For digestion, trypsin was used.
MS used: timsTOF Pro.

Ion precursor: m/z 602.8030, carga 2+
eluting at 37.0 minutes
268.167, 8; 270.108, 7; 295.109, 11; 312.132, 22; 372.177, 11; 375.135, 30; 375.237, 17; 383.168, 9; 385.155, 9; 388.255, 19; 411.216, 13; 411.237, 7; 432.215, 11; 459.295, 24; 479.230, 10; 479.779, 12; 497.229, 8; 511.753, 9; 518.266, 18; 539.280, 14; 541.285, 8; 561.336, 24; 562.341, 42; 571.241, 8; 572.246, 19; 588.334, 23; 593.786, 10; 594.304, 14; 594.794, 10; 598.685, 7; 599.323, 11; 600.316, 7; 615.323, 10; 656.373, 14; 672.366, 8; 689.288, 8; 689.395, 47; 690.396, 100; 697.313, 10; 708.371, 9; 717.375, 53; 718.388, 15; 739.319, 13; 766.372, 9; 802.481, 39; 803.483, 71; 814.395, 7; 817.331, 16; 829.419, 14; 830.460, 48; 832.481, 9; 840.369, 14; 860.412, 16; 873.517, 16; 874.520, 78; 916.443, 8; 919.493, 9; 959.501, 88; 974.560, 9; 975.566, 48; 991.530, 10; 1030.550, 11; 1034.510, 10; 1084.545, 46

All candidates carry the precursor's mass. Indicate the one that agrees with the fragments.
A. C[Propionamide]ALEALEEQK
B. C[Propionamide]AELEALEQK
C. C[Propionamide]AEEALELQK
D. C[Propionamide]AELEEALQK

It's D: C[Propionamide]AELEEALQK.

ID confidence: 0.99
Annotated peaks: 372.177: int. ELE, 375.135: b3, 388.255: y3, 459.295: y4, 588.334: y5, 593.786: precursor-H2O++, 717.375: y6, 817.331: b7, 830.460: y7, 959.501: y8, 1030.550: y9
Likely also present: NNTALQSVSLR, charge 2, m/z 601.83; its peaks: 375.237: y3, 561.336: y5, 689.395: y6, 802.481: y7, 873.517: y8, 974.560: y9